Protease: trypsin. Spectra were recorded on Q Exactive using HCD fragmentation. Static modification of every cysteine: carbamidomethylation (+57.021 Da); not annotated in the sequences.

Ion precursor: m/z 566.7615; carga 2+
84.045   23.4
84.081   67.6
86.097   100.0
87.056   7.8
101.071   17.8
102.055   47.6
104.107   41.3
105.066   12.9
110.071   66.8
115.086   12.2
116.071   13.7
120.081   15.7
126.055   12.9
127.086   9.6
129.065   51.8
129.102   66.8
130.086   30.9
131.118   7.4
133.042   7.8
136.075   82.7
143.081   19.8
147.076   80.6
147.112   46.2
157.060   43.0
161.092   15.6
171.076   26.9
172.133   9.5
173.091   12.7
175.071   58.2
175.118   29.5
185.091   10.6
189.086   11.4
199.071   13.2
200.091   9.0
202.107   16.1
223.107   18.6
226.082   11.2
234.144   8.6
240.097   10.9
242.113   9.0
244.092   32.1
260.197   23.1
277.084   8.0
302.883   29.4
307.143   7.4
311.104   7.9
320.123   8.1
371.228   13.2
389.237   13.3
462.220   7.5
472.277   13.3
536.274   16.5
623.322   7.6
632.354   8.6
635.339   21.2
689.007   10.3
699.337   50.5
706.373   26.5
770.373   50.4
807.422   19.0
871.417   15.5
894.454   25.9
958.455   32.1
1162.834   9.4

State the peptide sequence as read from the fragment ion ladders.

Precursor m/z 566.7615 at 2+ works out to 1131.508 Da neutral mass.

Take water plus a proton (19.018) as the start and read the y series from the C-terminus:
y1 147.112: +128.094 = K
y2 260.197: +113.085 = L/I
y3 389.237: +129.040 = tentatively E
y4 536.274: +147.037 = M(+15.99)
y5 699.337: +163.063 = Y
y6 770.373: +71.036 = A
y7 871.417: +101.044 = T
y8 958.455: +87.038 = S
Last y ion to MH+: 174.06 = tentatively S + S

What the steps support is <gap 174.06>STAYM[Oxidation]<gap 129.040>LK; they leave the rest open. Leu and Ile weigh the same, so both are written L.

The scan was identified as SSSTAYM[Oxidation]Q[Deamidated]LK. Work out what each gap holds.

SS accounts for the 174.06 gap (calc. 174.064).
Q[Deamidated] accounts for the 129.040 gap (calc. 129.043).
Calculated mass 1131.512 Da; observed 1131.508 Da.

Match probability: 0.99
Labelled peaks: 84.081 -> immonium K-NH3; 86.097 -> immonium L/I; 129.102 -> y1-H2O; 130.086 -> y1-NH3; 136.075 -> immonium Y; 147.076 -> a2; 147.112 -> y1; 157.060 -> b2-H2O; 161.092 -> ST-CO internal; 171.076 -> ST-H2O internal; 173.091 -> TA internal; 175.071 -> b2; 189.086 -> ST internal; 244.092 -> b3-H2O; 260.197 -> y2; 277.084 -> M[Oxidation]Q[Deamidated] internal; 311.104 -> YM[Oxidation] internal; 371.228 -> y3-H2O; 389.237 -> y3; 472.277 -> y4-CH4SO; 536.274 -> y4; 635.339 -> y5-CH4SO; 699.337 -> y5; 706.373 -> y6-CH4SO; 770.373 -> y6; 807.422 -> y7-CH4SO; 871.417 -> y7; 894.454 -> y8-CH4SO; 958.455 -> y8